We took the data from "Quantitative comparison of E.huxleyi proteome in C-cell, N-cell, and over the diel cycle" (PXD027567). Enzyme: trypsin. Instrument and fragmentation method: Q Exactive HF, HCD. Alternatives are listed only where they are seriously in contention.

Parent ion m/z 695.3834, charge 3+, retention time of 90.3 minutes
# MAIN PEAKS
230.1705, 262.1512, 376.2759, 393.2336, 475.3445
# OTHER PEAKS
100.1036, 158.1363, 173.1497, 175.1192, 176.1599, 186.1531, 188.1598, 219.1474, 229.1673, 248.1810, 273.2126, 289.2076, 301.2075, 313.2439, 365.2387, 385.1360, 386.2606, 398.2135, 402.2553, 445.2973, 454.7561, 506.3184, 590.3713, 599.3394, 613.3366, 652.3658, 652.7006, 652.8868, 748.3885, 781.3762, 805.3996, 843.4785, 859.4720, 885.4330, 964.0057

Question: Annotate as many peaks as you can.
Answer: 376.28 y1 +K[+229.1629], 475.34 y2 +V, 590.37 y3 +D, 859.47 y6 +PGD, 393.23 b1 +[+229.1629]-Y, 506.32 b2 +L, 781.38 b4 +C[+57.0215]D, 613.34 b6^2 +SK[+229.1629], 805.40 b10^2, 365.24 a1, 385.14 internal-PGDD, 230.17 cleaved tag

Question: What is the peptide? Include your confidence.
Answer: [+229.1629]-YLC[+57.0215]DSK[+229.1629]PGDDVK[+229.1629] (confident, 99%)

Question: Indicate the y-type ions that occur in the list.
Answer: y1, y2, y3 and y6.

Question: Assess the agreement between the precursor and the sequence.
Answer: Expected m/z 695.3816; deviation +2.7 ppm.

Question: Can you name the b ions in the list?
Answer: b1, b2, b4, b6 and b10.

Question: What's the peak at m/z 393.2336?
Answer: At m/z 393.2336 the ion is b1, which denotes the first residue (Y), charge 1+.